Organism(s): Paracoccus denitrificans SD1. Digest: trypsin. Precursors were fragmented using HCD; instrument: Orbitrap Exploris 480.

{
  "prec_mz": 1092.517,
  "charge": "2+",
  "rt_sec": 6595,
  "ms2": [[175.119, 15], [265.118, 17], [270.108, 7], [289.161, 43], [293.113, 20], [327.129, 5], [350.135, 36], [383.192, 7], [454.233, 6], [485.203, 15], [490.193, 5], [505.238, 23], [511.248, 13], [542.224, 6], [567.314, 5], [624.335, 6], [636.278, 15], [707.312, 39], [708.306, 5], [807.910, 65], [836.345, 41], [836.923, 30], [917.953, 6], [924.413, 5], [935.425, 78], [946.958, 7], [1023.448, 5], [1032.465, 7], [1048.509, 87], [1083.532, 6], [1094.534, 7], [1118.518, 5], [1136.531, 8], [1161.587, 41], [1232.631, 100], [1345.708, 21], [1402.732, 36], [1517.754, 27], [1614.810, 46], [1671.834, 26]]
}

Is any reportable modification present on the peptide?
Modified: yes (deamidation on N7).

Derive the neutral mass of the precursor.
2183.019 Da, the result of (m/z minus 1.00728) times 2.

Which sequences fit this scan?
YEGYGPN[Deamidated]GIAIIVEAMTDNR (99%)

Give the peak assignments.
175.119 y1, 265.118 a2, 270.108 int. GPN[Deamidated], 289.161 y2, 293.113 b2, 327.129 int. GPN[Deamidated]G, 350.135 b3, 383.192 int. PN[Deamidated]GI, 454.233 int. PN[Deamidated]GIA, 505.238 y4, 567.314 int. PN[Deamidated]GIAI, 636.278 y5, 707.312 y6, 807.910 y15²⁺, 836.345 y7, 917.953 y17²⁺, 935.425 y8, 1023.448 b10, 1048.509 y9, 1118.518 b11-H2O, 1136.531 b11, 1161.587 y10, 1232.631 y11, 1345.708 y12, 1402.732 y13, 1517.754 y14, 1614.810 y15, 1671.834 y16

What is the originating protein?
Probable transcriptional regulatory protein Pden_1905 (Pden_1905, A1B3A6), residues 86 to 105.

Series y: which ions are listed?
y1, y2, y4, y5, y6, y7, y8, y9, y10, y11, y12, y13, y14, y15, y16 and y17.